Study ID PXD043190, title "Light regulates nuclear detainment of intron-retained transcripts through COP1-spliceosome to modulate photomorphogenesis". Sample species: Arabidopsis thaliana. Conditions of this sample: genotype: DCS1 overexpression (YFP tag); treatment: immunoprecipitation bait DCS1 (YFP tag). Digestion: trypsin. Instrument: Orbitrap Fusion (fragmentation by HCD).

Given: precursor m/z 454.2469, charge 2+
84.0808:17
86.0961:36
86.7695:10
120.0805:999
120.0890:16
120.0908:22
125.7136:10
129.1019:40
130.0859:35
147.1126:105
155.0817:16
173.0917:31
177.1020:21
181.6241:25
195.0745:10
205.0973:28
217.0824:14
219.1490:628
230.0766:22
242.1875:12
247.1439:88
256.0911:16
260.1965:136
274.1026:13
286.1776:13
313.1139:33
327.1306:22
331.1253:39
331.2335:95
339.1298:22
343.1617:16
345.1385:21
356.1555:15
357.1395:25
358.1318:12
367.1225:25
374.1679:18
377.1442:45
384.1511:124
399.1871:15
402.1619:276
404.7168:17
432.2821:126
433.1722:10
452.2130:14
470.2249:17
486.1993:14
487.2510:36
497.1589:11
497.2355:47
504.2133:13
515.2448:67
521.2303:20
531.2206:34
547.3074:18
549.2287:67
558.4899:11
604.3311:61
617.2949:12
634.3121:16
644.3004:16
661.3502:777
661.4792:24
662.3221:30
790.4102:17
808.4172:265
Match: VFGGDTAIK, probability 0.99
Modified residues: none; Formula: C41H66N10O13; Monoisotopic mass: 906.4811 Da; Mass error: -2.0 ppm; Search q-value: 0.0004; Cleavage: one end was not made by the enzyme; Order not shown by the fragments: none
Assignments: 84.08 -> imm K-17 | 86.10 -> imm L/I | 120.08 -> imm F | 129.10 -> y1-18 | 130.09 -> y1-17 | 147.11 -> y1 | 155.08 -> internal TA-18 | 173.09 -> internal TA | 177.10 -> internal FG-28 | 205.10 -> internal FG | 217.08 -> internal DT | 219.15 -> a2 | 230.08 -> internal GGD | 242.19 -> y2-18 | 247.14 -> b2 | 256.09 -> internal GDT-18 | 260.20 -> y2 | 274.10 -> internal GDT | 286.18 -> internal TAI | 331.13 -> internal GGDT | 331.23 -> y3 | 345.14 -> internal GDTA | 377.14 -> internal FGGD | 404.72 -> y8^2 | 432.28 -> y4 | 547.31 -> y5 | 604.33 -> y6 | 661.35 -> y7 | 790.41 -> y8-18 | 808.42 -> y8